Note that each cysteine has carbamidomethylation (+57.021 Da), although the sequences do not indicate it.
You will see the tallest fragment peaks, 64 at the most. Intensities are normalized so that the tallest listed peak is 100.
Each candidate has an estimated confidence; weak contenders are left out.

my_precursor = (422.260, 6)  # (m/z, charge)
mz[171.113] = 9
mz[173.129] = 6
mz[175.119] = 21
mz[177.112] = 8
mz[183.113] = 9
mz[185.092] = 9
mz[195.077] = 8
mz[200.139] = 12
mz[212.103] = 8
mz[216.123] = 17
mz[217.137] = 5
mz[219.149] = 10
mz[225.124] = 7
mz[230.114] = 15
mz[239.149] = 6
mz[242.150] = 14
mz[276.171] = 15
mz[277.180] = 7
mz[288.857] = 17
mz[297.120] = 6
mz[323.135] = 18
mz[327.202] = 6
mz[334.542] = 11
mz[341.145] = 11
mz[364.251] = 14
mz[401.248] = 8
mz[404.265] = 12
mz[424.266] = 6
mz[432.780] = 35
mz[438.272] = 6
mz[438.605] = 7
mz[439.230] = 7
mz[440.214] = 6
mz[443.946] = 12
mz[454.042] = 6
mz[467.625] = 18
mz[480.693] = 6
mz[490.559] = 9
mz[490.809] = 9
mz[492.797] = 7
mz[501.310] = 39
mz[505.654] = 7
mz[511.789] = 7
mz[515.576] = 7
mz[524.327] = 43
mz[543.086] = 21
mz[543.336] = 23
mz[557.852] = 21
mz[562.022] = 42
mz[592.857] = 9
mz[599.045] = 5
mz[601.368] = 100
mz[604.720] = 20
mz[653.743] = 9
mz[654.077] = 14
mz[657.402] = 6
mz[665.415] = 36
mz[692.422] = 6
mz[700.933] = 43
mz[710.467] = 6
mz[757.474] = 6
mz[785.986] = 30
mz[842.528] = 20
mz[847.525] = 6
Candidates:
1. LQTQVFKLGLAKSIHHARVLIR (99%)
Molecular formula: C116H198N36O27
Backbone bonds with an ion: 14 of 21
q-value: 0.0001
Source protein: Small ribosomal subunit protein uS4 (RpS9, P55935)
Protein positions: 111-132
Measured neutral mass: 2527.516 Da
Interpreted peaks: 601.368 y10(2+); 524.327 y14(3+); 700.933 y12(2+); 562.022 y15(3+); 501.310 y8(2+); 665.415 y11(2+); 432.780 y7(2+); 785.986 y14(2+); 557.852 y9(2+); 175.119 y1; 604.720 y16(3+); 842.528 y15(2+); 467.625 y12(3+); 288.857 y7(3+); 230.114 int(QT); 276.171 int(FK); 654.077 y17(3+) 13C; 242.150 b2; 364.251 y6(2+); 200.139 int(AK); 443.946 y11(3+); 334.542 y8(3+); 653.743 y17(3+); 592.857 y10-NH3(2+); 171.113 int(LG); 212.103 int(QT-H2O); 401.248 y10(3+); 492.797 y8-NH3(2+); 225.124 b2-NH3; 710.467 y6-NH3; 847.525 y7-NH3; 424.266 y7-NH3(2+); 757.474 y13(2+); 692.422 y12-NH3(2+)

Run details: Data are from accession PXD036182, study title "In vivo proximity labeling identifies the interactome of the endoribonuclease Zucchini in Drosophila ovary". The sample was taken from Drosophila melanogaster. Sample conditions: material: ovary; genotype: transgenic Zucchini-TurboID; treatment: bait: Zucchini-TurboID; extract: streptavidin-enriched biotinylated peptides. The peptides result from digestion with trypsin. For these measurements the instrument was Orbitrap Eclipse and fragmentation was done by HCD.